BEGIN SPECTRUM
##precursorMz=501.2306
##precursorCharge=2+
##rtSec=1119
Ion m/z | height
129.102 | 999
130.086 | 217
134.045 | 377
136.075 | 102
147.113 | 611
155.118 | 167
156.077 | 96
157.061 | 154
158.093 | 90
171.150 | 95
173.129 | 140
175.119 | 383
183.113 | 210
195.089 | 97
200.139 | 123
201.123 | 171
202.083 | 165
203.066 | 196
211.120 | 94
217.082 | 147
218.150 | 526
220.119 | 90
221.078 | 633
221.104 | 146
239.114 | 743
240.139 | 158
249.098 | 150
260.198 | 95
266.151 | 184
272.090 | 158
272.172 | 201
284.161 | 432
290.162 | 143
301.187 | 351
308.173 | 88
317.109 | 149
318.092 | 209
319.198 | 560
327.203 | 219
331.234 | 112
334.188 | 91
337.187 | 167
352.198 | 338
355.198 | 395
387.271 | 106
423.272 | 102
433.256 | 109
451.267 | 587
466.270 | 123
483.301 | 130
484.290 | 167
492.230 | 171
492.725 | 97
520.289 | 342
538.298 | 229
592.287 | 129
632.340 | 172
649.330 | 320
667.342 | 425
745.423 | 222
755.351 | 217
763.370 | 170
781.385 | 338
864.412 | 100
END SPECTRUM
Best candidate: HTIVSENSD, very high, 99%
PTMs: none | Error: +0.5 ppm | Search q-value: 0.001 | Neutral mass: 1000.447 Da | Residues the ladder does not order: H1-T2
Fragment ions:
239.114 → b2
221.078 → y2
451.267 → b4
667.342 → b6
134.045 → y1
520.289 → b5-H2O
352.198 → b3
781.385 → b7
649.330 → b6-H2O
538.298 → b5
318.092 → y3-NH3
203.066 → y2-H2O
492.230 → prec-H2O^2
763.370 → b7-H2O
317.109 → y3-H2O
221.104 → b2-H2O
433.256 → b4-H2O
423.272 → a4
211.120 → a2
334.188 → b3-H2O

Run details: The sample material stems from Dicentrarchus labrax. Digestion enzyme: trypsin. Instrument: Orbitrap Exploris 480.